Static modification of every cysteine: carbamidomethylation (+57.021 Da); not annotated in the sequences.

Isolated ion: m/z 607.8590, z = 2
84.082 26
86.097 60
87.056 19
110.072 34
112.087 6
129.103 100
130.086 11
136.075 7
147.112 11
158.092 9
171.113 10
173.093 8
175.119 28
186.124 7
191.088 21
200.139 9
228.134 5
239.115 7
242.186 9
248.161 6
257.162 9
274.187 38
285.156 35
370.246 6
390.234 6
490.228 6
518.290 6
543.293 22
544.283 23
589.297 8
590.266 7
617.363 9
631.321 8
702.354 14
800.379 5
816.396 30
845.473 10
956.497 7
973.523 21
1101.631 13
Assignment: IKQEVVQAATK
Confidence: almost certain, 99%
Lower-ranked matches: none
PTMs: none
Precursor mass error: +0.3 ppm
Intensity explained: 45%
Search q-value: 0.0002
Taxon: Streptomyces rimosus
Identified fragments:
84.082  imm(K-NH3)
86.097  imm(L/I)
129.103  y1-H2O
130.086  y1-NH3
147.112  y1
242.186  b2
248.161  y2
370.246  b3
390.234  y4
518.290  y5
617.363  y6
845.473  y8
956.497  y9-NH3
973.523  y9
1101.631  y10

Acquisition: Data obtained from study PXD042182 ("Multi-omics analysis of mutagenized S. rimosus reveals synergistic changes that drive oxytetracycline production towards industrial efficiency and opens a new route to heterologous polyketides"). The analysed material came from Streptomyces rimosus subsp. rimosus. Recorded for this sample: material: cells. The peptides come from proteins digested with trypsin. What were the spectra measured on? Q Exactive HF. The software merged each recognised isotope cluster into one peak at charge 1.